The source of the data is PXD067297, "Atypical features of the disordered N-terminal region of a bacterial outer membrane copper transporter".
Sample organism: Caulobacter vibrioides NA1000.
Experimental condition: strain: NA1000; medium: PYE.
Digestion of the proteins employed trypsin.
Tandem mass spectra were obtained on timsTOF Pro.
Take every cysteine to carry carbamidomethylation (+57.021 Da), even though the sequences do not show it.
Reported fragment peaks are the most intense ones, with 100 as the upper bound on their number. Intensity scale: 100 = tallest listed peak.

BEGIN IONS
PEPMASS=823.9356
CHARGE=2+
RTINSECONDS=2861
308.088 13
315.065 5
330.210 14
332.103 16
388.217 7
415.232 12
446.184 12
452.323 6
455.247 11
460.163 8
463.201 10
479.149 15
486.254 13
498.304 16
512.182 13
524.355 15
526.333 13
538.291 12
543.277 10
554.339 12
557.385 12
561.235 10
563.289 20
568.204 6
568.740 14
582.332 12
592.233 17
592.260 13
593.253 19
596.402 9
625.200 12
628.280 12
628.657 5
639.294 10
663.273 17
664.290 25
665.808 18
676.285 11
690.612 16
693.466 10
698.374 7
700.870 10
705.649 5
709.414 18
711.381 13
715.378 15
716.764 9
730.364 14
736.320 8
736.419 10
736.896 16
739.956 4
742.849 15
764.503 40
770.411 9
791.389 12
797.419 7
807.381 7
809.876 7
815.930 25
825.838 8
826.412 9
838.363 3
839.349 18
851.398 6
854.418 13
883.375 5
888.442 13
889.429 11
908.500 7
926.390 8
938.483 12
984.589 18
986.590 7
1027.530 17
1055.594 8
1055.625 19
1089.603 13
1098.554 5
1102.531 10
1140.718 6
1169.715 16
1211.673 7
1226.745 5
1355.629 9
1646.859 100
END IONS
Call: KPIIAAVAGYALGGGCE (0.85)
PTMs: only the fixed ones; Theoretical neutral mass: 1645.8498 Da; Precursor error: +4.2 ppm; Share of listed intensity explained: 23%; Cleavages seen: 7 of 16; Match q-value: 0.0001; From protein: enoyl-CoA hydratase (CCNA_00006, A0A0H3C490); Precursor neutral mass: 1645.857 Da; Termini: one end was not made by the enzyme; Residues whose order the peaks leave open: K1-I4, A5-V7, G9-Y10, C16-E17
Assigned peaks: y2 308.088 | y5 479.149 | y6 592.233 | y7 663.273 | y9 883.375 | b4 452.323 | b7 693.466 | b8 764.503 | b10 984.589 | b11 1055.625 | precursor 1646.859